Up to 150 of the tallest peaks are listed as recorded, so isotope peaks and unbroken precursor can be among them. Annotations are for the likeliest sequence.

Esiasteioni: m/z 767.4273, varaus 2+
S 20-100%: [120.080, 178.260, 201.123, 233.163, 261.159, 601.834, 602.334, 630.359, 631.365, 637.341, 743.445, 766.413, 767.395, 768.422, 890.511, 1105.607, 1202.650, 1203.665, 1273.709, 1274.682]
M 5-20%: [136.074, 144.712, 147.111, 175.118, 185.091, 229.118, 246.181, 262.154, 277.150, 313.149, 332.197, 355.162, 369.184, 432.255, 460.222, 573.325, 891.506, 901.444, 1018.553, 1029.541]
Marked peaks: y1 +K = 147.111, y2 +V = 246.181, y3 +W = 432.255, y5 +PT = 630.359, y6 +L = 743.445, y7 +F = 890.511, y8 +Q = 1018.553, y9 +S = 1105.607, y10 +P = 1202.650, y10^2+ = 601.834, y11 +A = 1273.709, y11^2+ = 637.341, b2 +IF = 261.159, b3 +A = 332.197, a2 = 233.163, internal-PS = 185.091, internal-PSQ = 313.149, immonium F = 120.080, y5 M+1 = 631.365
Interpretation: IFAPSQFLPTWVK
Certainty: tentative
Runners-up: LFAPSQFLPTWVK (tentative)
Precursor neutral mass: 1532.840 Da

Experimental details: Conditions of this sample: organism: Saccharomyces cerevisiae. Proteins were subjected to digestion with trypsin. For these spectra the fragmentation method was HCD.